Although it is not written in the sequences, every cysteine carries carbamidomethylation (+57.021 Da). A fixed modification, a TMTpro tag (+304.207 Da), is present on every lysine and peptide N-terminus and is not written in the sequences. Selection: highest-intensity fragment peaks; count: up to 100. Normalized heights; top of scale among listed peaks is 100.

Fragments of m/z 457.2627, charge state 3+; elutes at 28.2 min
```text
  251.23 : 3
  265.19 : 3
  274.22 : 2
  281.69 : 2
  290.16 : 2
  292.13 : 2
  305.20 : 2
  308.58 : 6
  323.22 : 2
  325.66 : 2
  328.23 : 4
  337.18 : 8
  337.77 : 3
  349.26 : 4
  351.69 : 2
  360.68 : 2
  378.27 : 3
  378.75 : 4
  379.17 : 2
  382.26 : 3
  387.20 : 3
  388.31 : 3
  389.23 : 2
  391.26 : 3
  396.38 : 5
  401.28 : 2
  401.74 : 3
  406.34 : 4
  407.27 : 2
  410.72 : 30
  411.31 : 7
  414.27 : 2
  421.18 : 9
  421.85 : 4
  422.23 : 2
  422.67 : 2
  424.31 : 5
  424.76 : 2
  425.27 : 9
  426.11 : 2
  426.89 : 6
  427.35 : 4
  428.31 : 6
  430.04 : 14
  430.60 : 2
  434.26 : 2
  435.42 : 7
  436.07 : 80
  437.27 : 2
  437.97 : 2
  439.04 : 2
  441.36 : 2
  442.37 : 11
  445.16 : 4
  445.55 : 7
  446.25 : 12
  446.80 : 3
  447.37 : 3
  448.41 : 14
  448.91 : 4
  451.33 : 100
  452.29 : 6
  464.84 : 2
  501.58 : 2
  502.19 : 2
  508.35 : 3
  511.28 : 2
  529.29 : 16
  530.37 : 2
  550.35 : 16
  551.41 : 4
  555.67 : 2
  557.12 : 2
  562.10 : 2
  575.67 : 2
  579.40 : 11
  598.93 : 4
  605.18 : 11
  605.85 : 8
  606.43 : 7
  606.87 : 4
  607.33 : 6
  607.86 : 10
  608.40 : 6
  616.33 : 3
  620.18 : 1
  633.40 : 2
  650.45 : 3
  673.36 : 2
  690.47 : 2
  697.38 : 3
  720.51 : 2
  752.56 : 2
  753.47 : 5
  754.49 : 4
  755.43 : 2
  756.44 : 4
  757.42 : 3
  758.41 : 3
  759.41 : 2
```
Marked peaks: 451.33 is y1 | 550.35 is y2 | 697.38 is y3 | 421.18 is y5^2 | 529.29 is b2 | 616.33 is b3 | 673.36 is b4 | 410.72 is b5^2 | 452.29 is y1 13C | 530.37 is b2 13C | 551.41 is y2 13C
Sequences that fit: {"SHSGM[Oxidation]VK": "98%"}
Modified residues: oxidation on M5
Molecular formula: C46[13C]14H102N12[15N]4O17S
Calculated mass: 1368.7681 Da
Bond coverage: 5 of 6
Organism: Homo sapiens
Measured neutral mass: 1368.766 Da

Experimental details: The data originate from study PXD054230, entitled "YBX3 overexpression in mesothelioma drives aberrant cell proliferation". Sample species: Homo sapiens. Enzyme used for proteolysis: trypsin. Spectra were recorded on Orbitrap Fusion Lumos using CID fragmentation. Fragments were measured at unit resolution, so match them within 0.5 m/z.